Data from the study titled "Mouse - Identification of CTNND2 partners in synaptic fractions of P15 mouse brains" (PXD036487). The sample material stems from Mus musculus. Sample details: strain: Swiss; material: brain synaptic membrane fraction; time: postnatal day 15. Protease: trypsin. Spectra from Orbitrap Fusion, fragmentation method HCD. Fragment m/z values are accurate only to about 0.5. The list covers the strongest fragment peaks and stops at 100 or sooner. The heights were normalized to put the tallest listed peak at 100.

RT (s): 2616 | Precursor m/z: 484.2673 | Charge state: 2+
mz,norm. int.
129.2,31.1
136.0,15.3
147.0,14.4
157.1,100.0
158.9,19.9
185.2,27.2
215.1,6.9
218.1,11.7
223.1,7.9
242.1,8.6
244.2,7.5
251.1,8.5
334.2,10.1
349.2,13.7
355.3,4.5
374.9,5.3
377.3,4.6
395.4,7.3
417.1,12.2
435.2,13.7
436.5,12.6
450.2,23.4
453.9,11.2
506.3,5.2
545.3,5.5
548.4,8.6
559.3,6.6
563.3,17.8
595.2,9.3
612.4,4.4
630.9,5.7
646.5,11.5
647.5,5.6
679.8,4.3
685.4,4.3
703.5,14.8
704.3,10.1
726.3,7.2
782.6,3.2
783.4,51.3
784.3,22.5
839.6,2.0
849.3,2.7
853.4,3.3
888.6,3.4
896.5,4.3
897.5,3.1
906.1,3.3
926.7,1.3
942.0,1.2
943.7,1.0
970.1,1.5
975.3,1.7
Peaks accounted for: 147.0 (y(1)), 218.1 (y(2)), 349.2 (y(3)), 450.2 (y(4)), 563.3 (y(5)), 726.3 (y(6)), 783.4 (y(7)), 896.5 (y(8)), 185.2 (b(2)), 242.1 (b(3)), 129.2 (y(1)-H2O), 545.3 (y(5)-H2O), 157.1 (a(2)), 377.3 (a(4)), 136.0 (imm(Y)), 784.3 (y(7) M+1), 897.5 (y(8) M+1)
Peptide call: ALGYITMAK
Match probability: 99%
Close rivals: n/a
Modified residues: none
Chemical formula: C44H74N10O12S
Precursor mass error: -0.8 ppm
Matched intensity: 60%
Bond coverage: 8 of 8
Species: Mus musculus
Measured neutral mass: 966.520 Da